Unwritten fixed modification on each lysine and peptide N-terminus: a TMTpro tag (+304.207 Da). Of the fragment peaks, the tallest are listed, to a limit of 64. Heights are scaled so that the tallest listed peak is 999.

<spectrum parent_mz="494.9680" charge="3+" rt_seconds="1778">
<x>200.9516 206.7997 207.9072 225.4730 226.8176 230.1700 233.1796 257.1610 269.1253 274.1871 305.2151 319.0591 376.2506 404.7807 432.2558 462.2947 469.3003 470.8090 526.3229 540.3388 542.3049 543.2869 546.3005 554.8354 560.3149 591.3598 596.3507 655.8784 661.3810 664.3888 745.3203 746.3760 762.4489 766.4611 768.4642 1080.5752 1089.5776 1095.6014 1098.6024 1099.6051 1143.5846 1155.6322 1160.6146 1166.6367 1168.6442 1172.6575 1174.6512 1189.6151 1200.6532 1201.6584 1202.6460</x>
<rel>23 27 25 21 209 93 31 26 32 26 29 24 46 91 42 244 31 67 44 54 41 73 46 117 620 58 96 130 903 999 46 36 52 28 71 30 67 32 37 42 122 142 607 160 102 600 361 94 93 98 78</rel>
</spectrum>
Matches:
1. AKDQGTVR: 99%
Elemental formula: C51[13C]14H113N15[15N]4O19 | Monoisotopic mass: 1481.8811 Da | Error: +0.7 ppm | Neutral mass: 1481.882 Da | Residues whose order the peaks leave open: V7-R8
Ion assignments:
y2-NH3: 257.1610
y2: 274.1871
cleaved tag: 305.2151
b1: 376.2506
b2 2+: 404.7807
y4: 432.2558
b3 2+: 462.2947
b4 2+: 526.3229
y5-H2O: 542.3049
y5-NH3: 543.2869
b5 2+: 554.8354
y5: 560.3149
b6-H2O 2+: 596.3507

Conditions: Organism(s): Bdellovibrio bacteriovorus HD100. Experimental condition: strain: HD100 and K-12 MG1655; material: cell pellet; genotype: wild type; medium: Ca/HEPES buffer. The proteins had been digested by trypsin. Instrument: Orbitrap Fusion Lumos.